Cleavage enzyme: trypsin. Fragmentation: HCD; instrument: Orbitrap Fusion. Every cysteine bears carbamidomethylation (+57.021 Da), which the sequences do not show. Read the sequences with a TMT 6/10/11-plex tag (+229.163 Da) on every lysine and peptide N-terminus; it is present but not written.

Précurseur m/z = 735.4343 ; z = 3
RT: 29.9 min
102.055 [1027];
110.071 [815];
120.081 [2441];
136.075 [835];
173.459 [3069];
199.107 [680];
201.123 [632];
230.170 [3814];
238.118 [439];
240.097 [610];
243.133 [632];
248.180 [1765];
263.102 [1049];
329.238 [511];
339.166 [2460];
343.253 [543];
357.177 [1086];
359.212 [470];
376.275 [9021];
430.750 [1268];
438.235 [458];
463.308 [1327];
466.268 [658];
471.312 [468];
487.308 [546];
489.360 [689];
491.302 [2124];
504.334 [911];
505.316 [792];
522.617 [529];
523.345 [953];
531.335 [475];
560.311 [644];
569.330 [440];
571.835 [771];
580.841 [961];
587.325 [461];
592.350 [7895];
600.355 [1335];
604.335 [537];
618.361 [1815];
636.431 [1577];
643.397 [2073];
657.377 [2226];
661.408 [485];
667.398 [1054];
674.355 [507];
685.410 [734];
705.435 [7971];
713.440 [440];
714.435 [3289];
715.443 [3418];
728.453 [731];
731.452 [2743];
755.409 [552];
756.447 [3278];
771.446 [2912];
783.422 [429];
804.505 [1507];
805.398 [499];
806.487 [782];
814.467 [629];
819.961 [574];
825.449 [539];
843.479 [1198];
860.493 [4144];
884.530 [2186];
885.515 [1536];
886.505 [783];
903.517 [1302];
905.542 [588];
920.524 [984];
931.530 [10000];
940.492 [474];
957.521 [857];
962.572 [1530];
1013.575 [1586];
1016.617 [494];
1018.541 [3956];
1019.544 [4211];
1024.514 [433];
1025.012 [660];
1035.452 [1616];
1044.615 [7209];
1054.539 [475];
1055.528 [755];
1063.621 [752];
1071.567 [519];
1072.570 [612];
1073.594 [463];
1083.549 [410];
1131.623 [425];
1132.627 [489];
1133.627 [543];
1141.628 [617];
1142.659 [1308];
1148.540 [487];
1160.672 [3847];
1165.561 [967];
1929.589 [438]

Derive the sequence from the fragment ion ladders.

Precursor: m/z 735.4343; charge: 3+; neutral mass: 2203.281 Da.

From a start of water plus a proton (19.018), the y ions read from the C-terminal end:
y1 376.275: +357.257 = K(+229.16)
y2 491.302: +115.027 = D
y3 592.350: +101.048 = T
y4 705.435: +113.085 = L/I
y5 804.505: +99.070 = V
y7 962.572: +158.067 = maybe A + S, or G + T; order not shown
y8 1063.621: +101.049 = T
y9 1160.672: +97.051 = P
MH+ exceeds the last y ion by 1043.62, corresponding to a stretch that the mass alone does not identify

b-ion ladder, read starting at the N-terminus, from a single proton (1.007):
b1 329.238: +328.231 = V with the terminal +229.16
b3 531.335: +202.097 = maybe A + M, or T + T; order not shown
b4 618.361: +87.026 = S
b5 731.452: +113.091 = L/I
b6 860.493: +129.041 = E
b7 931.530: +71.037 = A
b8 1044.615: +113.085 = L/I

Putting the steps together: V<202.097>SLEALPT<158.067>VLTDK. This is not a full sequence. L = Leu or Ile.

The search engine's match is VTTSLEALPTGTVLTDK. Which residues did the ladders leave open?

Gap 202.097 -> TT (202.095)
Gap 158.067 -> GT (158.069)
Peptide mass: 2203.272 Da (calculated).

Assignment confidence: secure, 99%
Fragment matches:
y1: 376.275
y2: 491.302
y3: 592.350
y4: 705.435
y5: 804.505
y7: 962.572
y8: 1063.621
y9: 1160.672
y9^2+: 580.841
b1: 329.238
b3: 531.335
b4: 618.361
b5: 731.452
b6: 860.493
b7: 931.530
b8: 1044.615
y9-H2O: 1142.659
y9-H2O^2+: 571.835
b4-H2O: 600.355
b5-H2O: 713.440
a8: 1016.617
internal PT: 199.107
internal SL: 201.123
internal LE: 243.133
internal PTGT: 357.177
internal PTGTVL: 569.330
Imm-E: 102.055
tag ion: 230.170